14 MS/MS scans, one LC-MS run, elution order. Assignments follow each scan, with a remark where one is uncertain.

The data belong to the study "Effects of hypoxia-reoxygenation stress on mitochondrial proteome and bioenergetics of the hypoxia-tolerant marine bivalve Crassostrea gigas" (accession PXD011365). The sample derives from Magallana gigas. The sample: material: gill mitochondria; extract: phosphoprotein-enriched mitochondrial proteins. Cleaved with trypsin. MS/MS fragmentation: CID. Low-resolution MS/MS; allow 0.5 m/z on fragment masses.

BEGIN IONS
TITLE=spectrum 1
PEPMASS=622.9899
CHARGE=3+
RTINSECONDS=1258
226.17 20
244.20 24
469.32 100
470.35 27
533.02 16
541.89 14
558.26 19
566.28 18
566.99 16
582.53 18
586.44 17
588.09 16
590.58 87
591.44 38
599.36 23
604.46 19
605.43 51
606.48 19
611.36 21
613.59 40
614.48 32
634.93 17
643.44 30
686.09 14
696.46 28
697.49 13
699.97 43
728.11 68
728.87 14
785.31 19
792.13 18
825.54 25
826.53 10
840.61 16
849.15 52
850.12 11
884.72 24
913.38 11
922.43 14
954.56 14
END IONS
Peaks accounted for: 469.32 is y4, 728.11 is y13++, 849.15 is y15++, 825.54 is y7, 884.72 is y16++, 244.20 is y2, 599.36 is b6, 226.17 is y2-H2O, 785.31 is b8, 792.13 is y14++, 634.93 is y11++, 533.02 is y9-H2O++, 541.89 is y9++, 954.56 is y8, 913.38 is b9, 826.53 is y7 iso1
Putative peptide: VANKGEGEQEE(me)NVPKPK
Reliability: 0.40
Also possible: VANKGEGEQE(me)ENVPKPK (confidence 0.05); VANKGEGEQEENVPK(me)PK (confidence 0.05)
Localization is not certain.

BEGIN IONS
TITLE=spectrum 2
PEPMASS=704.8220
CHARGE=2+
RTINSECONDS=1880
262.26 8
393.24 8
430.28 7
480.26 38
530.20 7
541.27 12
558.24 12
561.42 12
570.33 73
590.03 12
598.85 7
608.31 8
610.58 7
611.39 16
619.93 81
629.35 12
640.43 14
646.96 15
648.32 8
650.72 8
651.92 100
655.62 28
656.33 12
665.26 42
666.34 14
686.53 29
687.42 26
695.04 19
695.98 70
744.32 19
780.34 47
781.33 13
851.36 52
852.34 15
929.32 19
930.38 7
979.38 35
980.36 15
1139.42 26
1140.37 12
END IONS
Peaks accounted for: 619.93 is y11++, 570.33 is y10++, 695.98 is p-H2O++, 851.36 is y8, 780.34 is y7, 665.26 is y6, 480.26 is y4, 979.38 is y9, 1139.42 is y10, 744.32 is b7, 929.32 is b9, 980.36 is y9 iso1, 852.34 is y8 iso1, 666.34 is y6 iso1, 781.33 is y7 iso1, 629.35 is b6, 558.24 is b5, 561.42 is y10-H2O++, 1140.37 is y10 iso1, 541.27 is b5-NH3, 648.32 is y6-NH3, 608.31 is y5, 393.24 is y3, 262.26 is y2, 430.28 is b4, 530.20 is a5, 930.38 is b9 iso1
Putative peptide: VAVC(cam)QAN(deam)GQSMSR
Reliability: 0.99
Also possible: -
Precursor error: +4.2 ppm; Intensity explained: 70%; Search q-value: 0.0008

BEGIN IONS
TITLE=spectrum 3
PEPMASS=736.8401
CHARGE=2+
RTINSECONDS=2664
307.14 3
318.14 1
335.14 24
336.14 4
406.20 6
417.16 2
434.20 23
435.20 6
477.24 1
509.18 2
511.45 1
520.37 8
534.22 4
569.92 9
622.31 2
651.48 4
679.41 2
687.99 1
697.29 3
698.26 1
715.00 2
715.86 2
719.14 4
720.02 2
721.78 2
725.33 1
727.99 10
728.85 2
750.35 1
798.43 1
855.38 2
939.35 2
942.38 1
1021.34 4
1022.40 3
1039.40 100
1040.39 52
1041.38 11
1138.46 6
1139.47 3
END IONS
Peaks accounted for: 1039.40 is y10, 1040.39 is y10 iso1, 335.14 is b3, 434.20 is b4, 727.99 is p-H2O++, 569.92 is y11++, 520.37 is y10++, 435.20 is b4 iso1, 1138.46 is y11, 406.20 is a4, 1021.34 is y10-H2O, 534.22 is y5, 651.48 is y12++, 1139.47 is y11 iso1, 307.14 is a3, 697.29 is y6, 855.38 is y8, 939.35 is b9, 477.24 is y4, 698.26 is y6 iso1
Putative peptide: (cam)-GGYVPSGTYGSNTR
Reliability: 0.65
Also possible: -

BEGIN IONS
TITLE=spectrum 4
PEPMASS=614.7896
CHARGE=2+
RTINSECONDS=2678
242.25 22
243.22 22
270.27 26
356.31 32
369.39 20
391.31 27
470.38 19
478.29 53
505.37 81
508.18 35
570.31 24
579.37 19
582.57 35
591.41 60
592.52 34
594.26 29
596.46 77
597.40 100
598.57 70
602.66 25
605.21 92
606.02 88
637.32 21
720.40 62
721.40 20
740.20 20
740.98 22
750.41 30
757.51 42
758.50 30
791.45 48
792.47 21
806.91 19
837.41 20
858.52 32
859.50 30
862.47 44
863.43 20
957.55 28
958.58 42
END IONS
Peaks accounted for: 605.21 is p-H2O++, 505.37 is y9++, 720.40 is y6, 591.41 is y5, 478.29 is y4, 791.45 is y7, 862.47 is y8, 508.18 is b5, 750.41 is b7, 391.31 is y3, 637.32 is b6, 792.47 is y7 iso1, 837.41 is b8, 721.40 is y6 iso1, 863.43 is y8 iso1
Putative peptide: FAM(ox)AAELSSER selected as M+1
Reliability: 0.99
Also possible: -
Intensity explained: 41%; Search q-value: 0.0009

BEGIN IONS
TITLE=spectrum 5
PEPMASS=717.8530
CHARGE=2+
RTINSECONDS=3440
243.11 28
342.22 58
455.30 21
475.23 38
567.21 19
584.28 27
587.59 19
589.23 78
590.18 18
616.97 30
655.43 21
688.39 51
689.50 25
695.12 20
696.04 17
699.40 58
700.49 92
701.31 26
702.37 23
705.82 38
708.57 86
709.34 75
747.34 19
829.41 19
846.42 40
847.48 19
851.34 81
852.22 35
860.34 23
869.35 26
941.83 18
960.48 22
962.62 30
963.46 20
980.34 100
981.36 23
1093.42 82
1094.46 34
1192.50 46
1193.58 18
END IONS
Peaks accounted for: 980.34 is y8, 708.57 is p-H2O++, 1093.42 is y9, 851.34 is y7, 589.23 is y5, 342.22 is b3, 688.39 is y6, 1192.50 is y10, 846.42 is b7, 475.23 is y4, 852.22 is y7 iso1, 1094.46 is y9 iso1, 243.11 is b2, 584.28 is b5, 689.50 is y6 iso1, 981.36 is y8 iso1, 960.48 is b8, 455.30 is b4, 747.34 is b6, 829.41 is b7-NH3, 567.21 is b5-NH3, 847.48 is b7 iso1, 1193.58 is y10 iso1, 590.18 is y5 iso1
Putative peptide: (cam)-GQVIEYVNGQDR
Reliability: 0.60
Also possible: -

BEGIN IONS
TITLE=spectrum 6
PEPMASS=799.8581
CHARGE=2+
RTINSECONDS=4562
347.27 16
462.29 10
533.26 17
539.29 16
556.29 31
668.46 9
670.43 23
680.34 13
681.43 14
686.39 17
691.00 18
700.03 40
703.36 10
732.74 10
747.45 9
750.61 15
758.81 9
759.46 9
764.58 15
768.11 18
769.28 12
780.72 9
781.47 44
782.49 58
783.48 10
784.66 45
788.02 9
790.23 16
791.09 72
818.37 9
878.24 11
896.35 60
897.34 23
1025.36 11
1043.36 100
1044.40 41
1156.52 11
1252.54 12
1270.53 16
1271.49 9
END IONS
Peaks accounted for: 1043.36 is y9, 791.09 is p-H2O++, 896.35 is y8, 781.47 is y7, 1044.40 is y9 iso1, 700.03 is y12++, 556.29 is b5, 897.34 is y8 iso1, 691.00 is y12-H2O++, 686.39 is b6-NH3, 533.26 is y5, 539.29 is b5-NH3, 347.27 is y3, 1270.53 is y11, 750.61 is y13++, 680.34 is y6, 1252.54 is b11, 1156.52 is y10, 703.36 is b6, 462.29 is y4, 818.37 is b7, 1271.49 is y11 iso1
Putative peptide: VTQNLFDTM(ox)ADN(deam)GR
Reliability: 0.95
Also possible: -
Precursor error: -1.6 ppm; Intensity explained: 67%; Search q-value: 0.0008

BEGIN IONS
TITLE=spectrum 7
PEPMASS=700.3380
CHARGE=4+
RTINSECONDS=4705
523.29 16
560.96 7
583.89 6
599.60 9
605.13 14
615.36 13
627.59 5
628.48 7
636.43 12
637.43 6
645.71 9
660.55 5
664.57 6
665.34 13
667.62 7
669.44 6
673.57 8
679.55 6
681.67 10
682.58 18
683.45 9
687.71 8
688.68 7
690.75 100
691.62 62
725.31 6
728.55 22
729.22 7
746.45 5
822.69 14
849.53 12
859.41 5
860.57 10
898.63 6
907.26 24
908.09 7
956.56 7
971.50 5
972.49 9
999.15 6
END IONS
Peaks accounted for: 907.26 is y15++, 605.13 is y15+++, 615.36 is y5, 636.43 is b6-H2O, 999.15 is b18++, 637.43 is b6-H2O iso1, 725.31 is b7
Putative peptide: C(cam)LHSVGAPYPLKEPM(ox)VSNWPC(cam)NPK selected as M+1
Reliability: 0.50
Also possible: -

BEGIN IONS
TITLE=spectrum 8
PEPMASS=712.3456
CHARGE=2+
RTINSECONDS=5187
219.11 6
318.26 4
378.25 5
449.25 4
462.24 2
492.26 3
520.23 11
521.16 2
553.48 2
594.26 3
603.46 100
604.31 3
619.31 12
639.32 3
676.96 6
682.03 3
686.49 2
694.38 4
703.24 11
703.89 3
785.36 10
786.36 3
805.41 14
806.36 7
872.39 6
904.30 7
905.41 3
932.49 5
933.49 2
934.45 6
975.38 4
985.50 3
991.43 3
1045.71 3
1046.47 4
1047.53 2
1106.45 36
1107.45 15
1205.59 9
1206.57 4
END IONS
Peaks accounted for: 603.46 is y12++, 1106.45 is y11, 1107.45 is y11 iso1, 805.41 is y8, 619.31 is b6 or y7, 520.23 is y6, 703.24 is p-H2O++, 1205.59 is y12, 904.30 is b8, 806.36 is y8 iso1, 934.45 is y9, 219.11 is b2, 676.96 is y13++, 378.25 is y4, 1046.47 is b10, 1206.57 is y12 iso1, 449.25 is y5, 318.26 is b3, 975.38 is b9, 991.43 is y10, 905.41 is b8 iso1, 462.24 is a5, 1047.53 is b10 iso1, 521.16 is y6 iso1
Putative peptide: AFVN(deam)GEWVAASSGK
Reliability: 0.99
Also possible: -
Precursor error: -0.9 ppm; Intensity explained: 83%; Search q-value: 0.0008

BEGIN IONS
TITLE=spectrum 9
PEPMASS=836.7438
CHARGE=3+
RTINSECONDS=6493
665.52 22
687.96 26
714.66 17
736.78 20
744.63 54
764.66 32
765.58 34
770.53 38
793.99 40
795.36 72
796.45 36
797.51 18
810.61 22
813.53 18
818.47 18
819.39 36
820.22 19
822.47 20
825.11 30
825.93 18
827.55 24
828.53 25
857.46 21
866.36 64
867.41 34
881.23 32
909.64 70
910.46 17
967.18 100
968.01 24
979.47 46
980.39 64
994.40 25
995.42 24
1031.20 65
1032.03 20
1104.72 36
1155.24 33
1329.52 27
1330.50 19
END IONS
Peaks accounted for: 795.36 is y6, 866.36 is y7 or b8, 979.47 is b9, 796.45 is y6 iso1, 765.58 is y13++, 1329.52 is y11, 994.40 is y8, 665.52 is y11++, 857.46 is b16++, 1330.50 is y11 iso1, 714.66 is y12++
Putative peptide: IGHNSEDLITVN(deam)GYQAPNFYVR
Reliability: 0.55
Also possible: IGHNSEDLITVNGYQAPN(deam)FYVR (confidence 0.10)
Localization is not certain.

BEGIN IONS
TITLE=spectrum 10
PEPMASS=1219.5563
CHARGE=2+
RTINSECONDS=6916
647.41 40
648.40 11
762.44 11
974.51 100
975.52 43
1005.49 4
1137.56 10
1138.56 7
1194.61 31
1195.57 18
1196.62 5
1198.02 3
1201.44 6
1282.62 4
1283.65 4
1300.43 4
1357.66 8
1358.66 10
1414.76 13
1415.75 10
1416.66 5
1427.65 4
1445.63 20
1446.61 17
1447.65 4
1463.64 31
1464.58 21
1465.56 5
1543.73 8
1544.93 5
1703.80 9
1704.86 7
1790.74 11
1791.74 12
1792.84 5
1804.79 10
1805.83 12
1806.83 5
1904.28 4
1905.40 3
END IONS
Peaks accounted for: 974.51 is y8, 975.52 is y8 iso1, 647.41 is y5, 1463.64 is b13, 1194.61 is y10, 1464.58 is b13 iso1, 1445.63 is b13-H2O, 1195.57 is y10 iso1, 1446.61 is b13-H2O iso1, 1414.76 is y12, 1791.74 is b16 iso1, 1805.83 is y15 iso1, 762.44 is y6, 1790.74 is b16, 648.40 is y5 iso1, 1137.56 is y9, 1804.79 is y15, 1415.75 is y12 iso1, 1703.80 is y14, 1357.66 is y11, 1543.73 is y13, 1704.86 is y14 iso1, 1138.56 is y9 iso1, 1005.49 is b9-H2O, 1282.62 is b12-H2O, 1283.65 is b12-H2O iso1, 1300.43 is b12
Putative peptide: FGTVEVTC(cam)EGYGYPDDPYVLR selected as M+1
Reliability: 0.99
Also possible: -
Intensity explained: 88%; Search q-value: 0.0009

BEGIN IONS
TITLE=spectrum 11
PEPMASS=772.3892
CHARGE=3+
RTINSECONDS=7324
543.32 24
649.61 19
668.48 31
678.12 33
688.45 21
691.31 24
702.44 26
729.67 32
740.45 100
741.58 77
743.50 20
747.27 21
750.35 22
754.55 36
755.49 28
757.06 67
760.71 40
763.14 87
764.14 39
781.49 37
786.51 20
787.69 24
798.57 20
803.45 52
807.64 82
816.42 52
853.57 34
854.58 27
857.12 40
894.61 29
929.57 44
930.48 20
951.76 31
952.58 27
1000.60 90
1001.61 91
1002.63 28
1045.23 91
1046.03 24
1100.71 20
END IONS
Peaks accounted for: 807.64 is y16++, 757.06 is y15++, 803.45 is b8, 816.42 is y7, 929.57 is y8, 857.12 is y17++, 678.12 is y13++, 702.44 is b7, 543.32 is y10++, 750.35 is b16++, 688.45 is y6, 798.57 is y16-H2O++ or y7-H2O, 649.61 is y12++
Putative peptide: GVDLAM(ox)VTGTGPN(deam)GVIQADDVLR
Reliability: 0.85
Also possible: -
Precursor error: -0.7 ppm; Intensity explained: 31%; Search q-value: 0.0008

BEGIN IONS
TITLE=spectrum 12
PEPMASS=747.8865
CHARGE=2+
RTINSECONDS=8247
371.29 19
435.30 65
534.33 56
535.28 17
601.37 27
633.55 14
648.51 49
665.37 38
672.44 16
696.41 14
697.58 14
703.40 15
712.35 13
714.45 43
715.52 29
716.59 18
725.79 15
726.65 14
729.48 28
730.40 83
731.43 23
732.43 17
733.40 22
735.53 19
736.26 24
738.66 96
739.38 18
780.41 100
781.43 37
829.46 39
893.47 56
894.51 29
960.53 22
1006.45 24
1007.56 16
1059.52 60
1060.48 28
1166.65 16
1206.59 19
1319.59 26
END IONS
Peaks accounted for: 780.41 is y6, 738.66 is p-H2O++, 435.30 is y3, 1059.52 is b9, 893.47 is y7, 534.33 is y4, 648.51 is y10++, 714.45 is b6, 829.46 is b7, 665.37 is y5, 781.43 is y6 iso1, 894.51 is y7 iso1, 1060.48 is b9 iso1, 601.37 is b5, 1319.59 is b11, 1006.45 is y8, 960.53 is b8, 1206.59 is b10, 535.28 is y4 iso1, 1166.65 is y9, 1007.56 is y8 iso1, 696.41 is b6-H2O
Putative peptide: VVEC(cam)LLDMVM(ox)LR selected as M+1
Reliability: 0.90
Also possible: -
Intensity explained: 69%; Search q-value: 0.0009

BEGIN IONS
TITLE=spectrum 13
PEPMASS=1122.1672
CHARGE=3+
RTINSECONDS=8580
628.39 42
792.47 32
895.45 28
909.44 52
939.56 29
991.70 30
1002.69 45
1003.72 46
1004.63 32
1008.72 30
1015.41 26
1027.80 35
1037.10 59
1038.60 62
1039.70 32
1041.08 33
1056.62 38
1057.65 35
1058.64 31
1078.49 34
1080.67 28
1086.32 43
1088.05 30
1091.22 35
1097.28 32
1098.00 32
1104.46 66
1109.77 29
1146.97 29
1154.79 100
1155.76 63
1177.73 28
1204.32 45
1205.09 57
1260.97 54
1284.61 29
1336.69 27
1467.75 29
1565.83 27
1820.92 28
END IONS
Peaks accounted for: 1154.79 is y21++, 1038.60 is b10-H2O, 1260.97 is y23++, 1204.32 is y22++, 1056.62 is b10, 1041.08 is b19++, 1039.70 is b10-H2O iso1, 1097.28 is y20++, 939.56 is b9-H2O, 1467.75 is y27-H2O++, 1284.61 is y12, 1820.92 is b17-NH3, 895.45 is y8
Putative peptide: LVSLSESQLVDC(cam)SQSFGNEGC(cam)N(deam)GGLMDNAFK
Reliability: 0.75
Also possible: LVSLSESQLVDC(cam)SQSFGNEGC(cam)NGGLMDNAFK selected as M+1 (confidence 0.05)
The extra dalton could be deamidation or an isotope peak.

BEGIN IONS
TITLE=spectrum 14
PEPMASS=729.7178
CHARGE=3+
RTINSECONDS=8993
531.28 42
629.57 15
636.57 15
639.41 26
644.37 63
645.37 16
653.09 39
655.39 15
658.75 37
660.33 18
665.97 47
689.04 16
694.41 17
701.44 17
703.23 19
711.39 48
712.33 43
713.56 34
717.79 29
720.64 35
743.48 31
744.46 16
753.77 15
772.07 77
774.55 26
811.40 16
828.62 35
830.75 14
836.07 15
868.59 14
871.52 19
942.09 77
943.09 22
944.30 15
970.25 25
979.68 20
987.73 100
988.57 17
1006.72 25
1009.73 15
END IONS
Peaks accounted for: 987.73 is y17++, 772.07 is b14++, 942.09 is b17++, 644.37 is y5, 531.28 is y4, 658.75 is b12++, 828.62 is b15++, 743.48 is y6, 639.41 is b6, 774.55 is y13++, 1006.72 is b18++, 871.52 is y7, 689.04 is y11++, 744.46 is y6 iso1, 645.37 is y5 iso1
Putative peptide: VLPTDIGNMTC(cam)LQVLNLER selected as M+1
Reliability: 0.90
Also possible: -
Intensity explained: 51%; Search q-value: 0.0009